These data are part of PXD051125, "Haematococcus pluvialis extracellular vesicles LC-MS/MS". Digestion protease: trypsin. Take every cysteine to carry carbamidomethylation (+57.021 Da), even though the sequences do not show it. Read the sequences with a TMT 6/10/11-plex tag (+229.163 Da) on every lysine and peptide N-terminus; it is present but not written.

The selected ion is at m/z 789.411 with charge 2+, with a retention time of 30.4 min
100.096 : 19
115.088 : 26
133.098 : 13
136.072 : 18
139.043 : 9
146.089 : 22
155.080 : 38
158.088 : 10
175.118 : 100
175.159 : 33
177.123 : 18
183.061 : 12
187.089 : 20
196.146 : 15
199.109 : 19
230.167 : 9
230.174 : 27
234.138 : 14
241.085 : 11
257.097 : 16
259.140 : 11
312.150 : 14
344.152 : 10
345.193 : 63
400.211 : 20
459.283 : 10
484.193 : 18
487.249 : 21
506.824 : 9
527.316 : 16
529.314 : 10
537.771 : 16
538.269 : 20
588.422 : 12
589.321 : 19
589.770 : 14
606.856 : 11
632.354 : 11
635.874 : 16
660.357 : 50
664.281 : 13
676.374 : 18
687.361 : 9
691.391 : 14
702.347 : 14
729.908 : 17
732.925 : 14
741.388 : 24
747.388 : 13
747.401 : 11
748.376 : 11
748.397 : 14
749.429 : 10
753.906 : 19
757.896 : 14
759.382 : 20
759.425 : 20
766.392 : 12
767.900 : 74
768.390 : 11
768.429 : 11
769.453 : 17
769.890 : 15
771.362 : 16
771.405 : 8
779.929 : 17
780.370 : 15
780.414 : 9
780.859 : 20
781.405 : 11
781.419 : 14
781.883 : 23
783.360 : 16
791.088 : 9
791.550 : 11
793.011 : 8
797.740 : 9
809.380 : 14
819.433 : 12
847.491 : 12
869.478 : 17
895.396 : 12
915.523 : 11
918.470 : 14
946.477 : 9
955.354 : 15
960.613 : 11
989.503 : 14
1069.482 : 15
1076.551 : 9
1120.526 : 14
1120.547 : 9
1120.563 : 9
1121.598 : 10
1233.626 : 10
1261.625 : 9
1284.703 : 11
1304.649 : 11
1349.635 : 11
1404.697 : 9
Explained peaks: 175.118 -> y1+ | 259.140 -> y2-NH3+ | 345.193 -> b1+ | 487.249 -> y4-NH3+ | 589.321 -> b3+ | 660.357 -> b4+ | 747.388 -> b5+ | 780.414 -> precursor-H2O++ | 918.470 -> y9+ | 946.477 -> b8+ | 989.503 -> y10+ | 1120.547 -> y11+ | 1233.626 -> y12+
Candidates, best first:
  DLMASAAGQEVTR | 99%
Molecular formula: C62[13C]4H113N18[15N]O23S
Theoretical neutral mass: 1576.8082 Da
Explained intensity: 20%
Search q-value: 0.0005
Neutral mass: 1576.807 Da
Stretches of unproven order: A6-G8, Q9-T12